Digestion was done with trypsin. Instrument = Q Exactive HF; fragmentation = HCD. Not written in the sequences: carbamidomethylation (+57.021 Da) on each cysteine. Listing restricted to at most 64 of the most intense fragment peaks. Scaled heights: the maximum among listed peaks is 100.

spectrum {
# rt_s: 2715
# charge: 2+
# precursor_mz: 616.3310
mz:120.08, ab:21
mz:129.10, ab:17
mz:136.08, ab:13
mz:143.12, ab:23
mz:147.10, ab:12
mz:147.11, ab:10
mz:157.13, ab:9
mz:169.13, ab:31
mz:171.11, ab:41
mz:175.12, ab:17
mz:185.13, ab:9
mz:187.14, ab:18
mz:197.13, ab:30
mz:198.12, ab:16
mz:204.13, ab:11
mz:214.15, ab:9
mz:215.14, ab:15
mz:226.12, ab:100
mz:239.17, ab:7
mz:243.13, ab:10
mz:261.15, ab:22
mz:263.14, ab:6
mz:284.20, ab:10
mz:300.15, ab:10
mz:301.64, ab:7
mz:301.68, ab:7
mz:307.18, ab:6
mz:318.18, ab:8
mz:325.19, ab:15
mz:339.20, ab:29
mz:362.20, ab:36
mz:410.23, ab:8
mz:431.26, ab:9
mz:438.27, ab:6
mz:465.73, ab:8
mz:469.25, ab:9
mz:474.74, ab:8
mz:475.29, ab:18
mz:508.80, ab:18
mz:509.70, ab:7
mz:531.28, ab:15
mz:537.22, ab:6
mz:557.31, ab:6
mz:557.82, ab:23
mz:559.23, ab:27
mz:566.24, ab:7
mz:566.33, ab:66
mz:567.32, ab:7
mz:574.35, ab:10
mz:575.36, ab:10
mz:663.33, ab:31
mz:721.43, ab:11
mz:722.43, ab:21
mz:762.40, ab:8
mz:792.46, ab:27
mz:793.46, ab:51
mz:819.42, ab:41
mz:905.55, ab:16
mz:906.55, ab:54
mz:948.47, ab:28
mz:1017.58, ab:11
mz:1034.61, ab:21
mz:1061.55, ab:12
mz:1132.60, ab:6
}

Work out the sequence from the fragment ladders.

Given a precursor m/z of 616.3310 and a charge of 2+, the neutral mass equals 1230.647 Da.

Reading from the C-terminal end, the y series starts at water plus a proton (19.018):
y1 175.12: +156.10 = R
y3 469.25: +294.13 = a gap consistent with F + F
y5 663.33: +194.08 = a gap (could be G + H, in either order)
y6 762.40: +99.07 = V
y7 819.42: +57.02 = G
y8 948.47: +129.05 = E
y9 1061.55: +113.08 = L/I
y10 1132.60: +71.05 = A
Beyond the last y ion, up to the whole peptide (MH+): 99.05 = V

b ladder from the N-terminus, baseline proton = 1.007:
b2 171.11: +170.10 = a gap (could be A + V, or G + L/I, in either order)
b3 284.20: +113.09 = L/I

Together the steps give VALEGV<gap 194.08><gap 294.13>R, with each open stretch written as its mass. L stands for leucine or isoleucine, which have the same mass.

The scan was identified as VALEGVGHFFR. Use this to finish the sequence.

The gap of 194.08 is GH, calculated 194.080.
The gap of 294.13 is FF, calculated 294.137.
Calculated mass 1230.651 Da; observed 1230.647 Da.

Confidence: near certain
Identified fragments: 120.08 = imm(F), 143.12 = a2+, 171.11 = b2+, 175.12 = y1+, 284.20 = b3+, 300.15 = int(LEG), 465.73 = y8-H2O++, 469.25 = y3+, 474.74 = y8++, 531.28 = y9++, 663.33 = y5+, 762.40 = y6+, 819.42 = y7+, 948.47 = y8+, 1061.55 = y9+, 1132.60 = y10+